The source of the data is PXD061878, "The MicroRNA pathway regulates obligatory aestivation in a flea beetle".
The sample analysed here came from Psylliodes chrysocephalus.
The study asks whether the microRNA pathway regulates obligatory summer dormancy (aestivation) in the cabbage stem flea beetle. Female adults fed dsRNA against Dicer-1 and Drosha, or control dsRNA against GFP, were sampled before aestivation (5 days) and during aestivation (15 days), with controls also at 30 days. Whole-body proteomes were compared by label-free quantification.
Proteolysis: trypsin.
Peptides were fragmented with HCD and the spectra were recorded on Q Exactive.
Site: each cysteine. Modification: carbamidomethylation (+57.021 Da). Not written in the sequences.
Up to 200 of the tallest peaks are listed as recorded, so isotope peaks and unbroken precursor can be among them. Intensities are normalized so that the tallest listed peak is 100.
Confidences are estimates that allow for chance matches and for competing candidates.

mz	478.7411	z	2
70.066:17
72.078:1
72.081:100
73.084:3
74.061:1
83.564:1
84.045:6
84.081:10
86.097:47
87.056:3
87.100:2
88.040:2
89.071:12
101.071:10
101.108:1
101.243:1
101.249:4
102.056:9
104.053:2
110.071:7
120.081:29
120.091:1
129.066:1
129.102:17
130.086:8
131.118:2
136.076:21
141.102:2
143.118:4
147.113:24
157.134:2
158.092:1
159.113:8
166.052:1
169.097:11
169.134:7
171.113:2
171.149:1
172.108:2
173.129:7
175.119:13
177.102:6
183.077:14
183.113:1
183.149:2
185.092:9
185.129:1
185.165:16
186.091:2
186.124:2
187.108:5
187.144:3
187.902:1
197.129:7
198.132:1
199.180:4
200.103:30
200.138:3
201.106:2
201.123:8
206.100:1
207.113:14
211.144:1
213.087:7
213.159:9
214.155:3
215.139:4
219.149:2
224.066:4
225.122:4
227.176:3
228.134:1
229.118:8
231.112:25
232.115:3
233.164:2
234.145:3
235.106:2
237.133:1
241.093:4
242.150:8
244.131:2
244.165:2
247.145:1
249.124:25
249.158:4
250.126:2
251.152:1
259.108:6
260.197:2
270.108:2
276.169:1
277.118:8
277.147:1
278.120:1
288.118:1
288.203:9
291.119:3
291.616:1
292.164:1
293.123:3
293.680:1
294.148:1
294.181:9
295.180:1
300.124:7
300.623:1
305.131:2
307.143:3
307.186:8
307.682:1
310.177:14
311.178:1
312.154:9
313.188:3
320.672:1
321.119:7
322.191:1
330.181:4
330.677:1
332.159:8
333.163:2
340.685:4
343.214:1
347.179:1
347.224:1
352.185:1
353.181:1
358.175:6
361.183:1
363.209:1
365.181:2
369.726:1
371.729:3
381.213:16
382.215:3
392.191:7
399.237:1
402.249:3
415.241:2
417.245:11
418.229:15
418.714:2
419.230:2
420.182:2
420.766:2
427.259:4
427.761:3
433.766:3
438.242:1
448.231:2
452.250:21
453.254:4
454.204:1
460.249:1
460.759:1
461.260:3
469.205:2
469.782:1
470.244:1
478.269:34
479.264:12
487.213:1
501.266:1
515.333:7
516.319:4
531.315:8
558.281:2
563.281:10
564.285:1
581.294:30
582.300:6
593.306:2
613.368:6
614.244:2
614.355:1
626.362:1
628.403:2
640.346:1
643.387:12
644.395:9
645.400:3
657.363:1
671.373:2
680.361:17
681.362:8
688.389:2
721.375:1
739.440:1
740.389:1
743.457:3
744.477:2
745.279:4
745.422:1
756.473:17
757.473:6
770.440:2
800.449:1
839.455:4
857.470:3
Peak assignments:
m/z 72.081: immonium V
m/z 73.084: immonium V iso1
m/z 84.045: immonium E-H2O
m/z 84.081: immonium K-NH3
m/z 101.108: immonium K
m/z 102.056: a1
m/z 120.081: immonium F
m/z 129.102: y1-H2O
m/z 130.086: y1-NH3
m/z 147.113: y1
m/z 249.124: a2
m/z 250.126: a2 iso1
m/z 259.108: b2-H2O
m/z 270.108: int EAS-H2O
m/z 276.169: y2-H2O
m/z 277.118: b2
m/z 278.120: b2 iso1
m/z 288.118: int EAS
m/z 294.181: y2
m/z 340.685: y6 2+
m/z 358.175: b3-H2O
m/z 381.213: y3
m/z 382.215: y3 iso1
m/z 452.250: y4
m/z 453.254: y4 iso1
m/z 487.213: b4-H2O
m/z 563.281: y5-H2O
m/z 564.285: y5-H2O iso1
m/z 581.294: y5
m/z 582.300: y5 iso1
m/z 680.361: y6
m/z 681.362: y6 iso1
Best match: EFVEASFK (99%)
Modified residues: none; Chemical formula: C45H65N9O14; Error: +2.7 ppm; Matched intensity: 34%; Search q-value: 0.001; Protein's organism: Psylliodes chrysocephalus; Neutral mass: 955.468 Da